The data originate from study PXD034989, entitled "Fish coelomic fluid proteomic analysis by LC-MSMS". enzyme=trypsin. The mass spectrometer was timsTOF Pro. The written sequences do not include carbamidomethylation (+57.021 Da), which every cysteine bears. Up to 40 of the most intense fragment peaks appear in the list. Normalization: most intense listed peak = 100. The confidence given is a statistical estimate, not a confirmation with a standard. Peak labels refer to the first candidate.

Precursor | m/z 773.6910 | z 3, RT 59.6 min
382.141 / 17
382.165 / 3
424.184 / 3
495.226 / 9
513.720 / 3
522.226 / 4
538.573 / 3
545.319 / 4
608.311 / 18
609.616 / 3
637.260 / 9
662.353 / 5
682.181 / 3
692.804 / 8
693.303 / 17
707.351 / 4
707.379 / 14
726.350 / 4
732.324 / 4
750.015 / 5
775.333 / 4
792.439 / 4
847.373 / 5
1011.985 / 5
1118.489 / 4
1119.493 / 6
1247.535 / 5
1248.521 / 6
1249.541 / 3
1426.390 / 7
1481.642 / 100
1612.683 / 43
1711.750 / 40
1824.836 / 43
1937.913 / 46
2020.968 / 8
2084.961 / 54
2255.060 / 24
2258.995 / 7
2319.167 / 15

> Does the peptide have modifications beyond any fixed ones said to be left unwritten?
Yes, the peptide has oxidation on M3.

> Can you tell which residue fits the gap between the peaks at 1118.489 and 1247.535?
Gap: 129.046 | Match: glutamate (E) | Residue mass: 129.043

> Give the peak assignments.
[(637.260, "y5"), (1118.489, "y10"), (1247.535, "y11 +E"), (692.804, "y12++ +H"), (1481.642, "y13 +P"), (1612.683, "y14 +M"), (1711.750, "y15 +V"), (1824.836, "y16 +L"), (1937.913, "y17 +L"), (2084.961, "y18 +M[Oxidation]"), (750.015, "y19+++ +Y"), (382.141, "b3 +AYM[Oxidation]"), (495.226, "b4 +L"), (608.311, "b5 +L"), (707.379, "b6 +V"), (732.324, "y13-H2O++"), (847.373, "y15-H2O++"), (2020.968, "y18-CH4SO")]

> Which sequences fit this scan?
#1 AYM[Oxidation]LLVMPHEGSSLHDMESR - confident